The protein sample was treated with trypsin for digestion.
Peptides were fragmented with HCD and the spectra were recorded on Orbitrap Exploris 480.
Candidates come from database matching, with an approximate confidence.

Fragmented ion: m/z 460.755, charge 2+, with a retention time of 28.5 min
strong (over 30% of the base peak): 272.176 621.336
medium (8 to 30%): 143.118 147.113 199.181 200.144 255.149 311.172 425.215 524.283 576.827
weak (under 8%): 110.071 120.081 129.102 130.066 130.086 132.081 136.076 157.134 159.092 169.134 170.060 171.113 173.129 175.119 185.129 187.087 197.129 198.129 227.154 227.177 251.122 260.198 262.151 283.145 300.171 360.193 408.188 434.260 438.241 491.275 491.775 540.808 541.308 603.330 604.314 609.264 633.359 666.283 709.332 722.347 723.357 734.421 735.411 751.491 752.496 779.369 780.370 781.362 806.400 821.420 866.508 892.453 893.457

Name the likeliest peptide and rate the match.
WLPVYSR - 99%

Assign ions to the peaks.
175.12 (y1) | 262.15 (y2) | 425.22 (y3) | 524.28 (y4) | 621.34 (y5) | 311.17 (y5++) | 734.42 (y6) | 300.17 (b2) | 408.19 (y3-NH3) | 603.33 (y5-H2O) | 604.31 (y5-NH3) | 272.18 (a2) | 169.13 (internal-PV-CO) | 197.13 (internal-PV) | 360.19 (internal-PVY) | 136.08 (immonium Y) | 159.09 (immonium W)